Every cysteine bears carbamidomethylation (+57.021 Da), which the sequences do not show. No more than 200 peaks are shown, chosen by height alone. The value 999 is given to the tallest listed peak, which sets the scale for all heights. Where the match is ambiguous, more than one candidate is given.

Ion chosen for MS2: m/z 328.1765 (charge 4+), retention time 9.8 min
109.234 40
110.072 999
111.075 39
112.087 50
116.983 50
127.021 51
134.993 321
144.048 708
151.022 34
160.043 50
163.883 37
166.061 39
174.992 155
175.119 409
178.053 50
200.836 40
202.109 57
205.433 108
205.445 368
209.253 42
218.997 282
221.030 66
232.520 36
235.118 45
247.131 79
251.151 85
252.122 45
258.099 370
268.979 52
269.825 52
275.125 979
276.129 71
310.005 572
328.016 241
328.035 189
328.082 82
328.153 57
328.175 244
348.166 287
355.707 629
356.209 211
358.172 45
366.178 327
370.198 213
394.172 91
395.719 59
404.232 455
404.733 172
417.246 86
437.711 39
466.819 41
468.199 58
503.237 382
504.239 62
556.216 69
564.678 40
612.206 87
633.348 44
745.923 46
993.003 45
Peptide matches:
  HHLDPHRIER (confidence 95%)
Elemental formula: C56H88N22O15; Bond coverage: 5 of 9; Neutral mass: 1308.677 Da
Fragment matches:
mz,ion
110.072,imm(H)
111.075,imm(H) M+1
112.087,imm(R-17)
175.119,y1
235.118,internal-PH
247.131,a2
251.151,internal-HL
252.122,b4^2+
269.825,y6^3+
275.125,b2
276.129,b2 M+1
328.175,precursor^4+
355.707,y5^2+
356.209,y5^2+ M+1
366.178,internal-HLD
370.198,b3-18
395.719,y6-17^2+
404.232,y6^2+
404.733,y6^2+ M+1
417.246,y3
503.237,b4
504.239,b4 M+1
633.348,internal-PHRIE

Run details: The sample analysed here came from Homo sapiens. The sample: strain: U2OS; material: cells; method: Q Exactive HF. Digestion protease: trypsin. The fragments were produced by HCD.